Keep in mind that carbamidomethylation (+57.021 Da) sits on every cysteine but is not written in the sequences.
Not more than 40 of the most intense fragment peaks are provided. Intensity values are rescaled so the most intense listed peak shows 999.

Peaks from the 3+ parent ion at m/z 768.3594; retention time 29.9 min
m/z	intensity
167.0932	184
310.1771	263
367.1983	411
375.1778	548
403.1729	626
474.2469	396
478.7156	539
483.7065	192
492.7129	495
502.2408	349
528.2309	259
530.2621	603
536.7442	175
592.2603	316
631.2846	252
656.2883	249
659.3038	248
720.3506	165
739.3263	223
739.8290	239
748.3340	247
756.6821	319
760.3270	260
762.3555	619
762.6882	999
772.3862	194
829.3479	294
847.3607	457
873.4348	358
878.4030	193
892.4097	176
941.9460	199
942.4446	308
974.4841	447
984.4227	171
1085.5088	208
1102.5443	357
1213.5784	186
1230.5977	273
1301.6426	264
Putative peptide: EPGHVEESHAQQTTLEYGYK - 0.99
Modifications: none; Formula: C100H147N27O36; Monoisotopic mass: 2302.0502 Da; Error: +2.7 ppm; Share of listed intensity explained: 73%; Bond coverage: 12 of 19
Fragment matches:
167.0932	184	unassigned
310.1771	263	y2
367.1983	411	y3
375.1778	548	unassigned
403.1729	626	b4-H2O
474.2469	396	unassigned
478.7156	539	unassigned
483.7065	192	unassigned
492.7129	495	b9-H2O²⁺
502.2408	349	b5-H2O
528.2309	259	b10-H2O²⁺
530.2621	603	y4
536.7442	175	unassigned
592.2603	316	b11-H2O²⁺
631.2846	252	b6-H2O
656.2883	249	b12-H2O²⁺
659.3038	248	y5
720.3506	165	unassigned
739.3263	223	unassigned
739.8290	239	unassigned
748.3340	247	unassigned
756.6821	319	unassigned
760.3270	260	b7-H2O
762.3555	619	parent-H2O³⁺
762.6882	999	parent-NH3³⁺
772.3862	194	y6
829.3479	294	unassigned
847.3607	457	b8-H2O
873.4348	358	y7
878.4030	193	b16-H2O²⁺
892.4097	176	y15²⁺
941.9460	199	y16²⁺
942.4446	308	y16²⁺ isotope
974.4841	447	y8
984.4227	171	b9-H2O
1085.5088	208	y9-NH3
1102.5443	357	y9
1213.5784	186	y10-NH3
1230.5977	273	y10
1301.6426	264	y11

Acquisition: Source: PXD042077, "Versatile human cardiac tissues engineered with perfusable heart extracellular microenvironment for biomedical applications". Organism: Sus scrofa domesticus. Conditions of this sample: material: decellularized heart extracellular matrix hydrogel. The protein sample was treated with trypsin for digestion. Mass spectrometer: Q Exactive HF. Fragmentation method: HCD.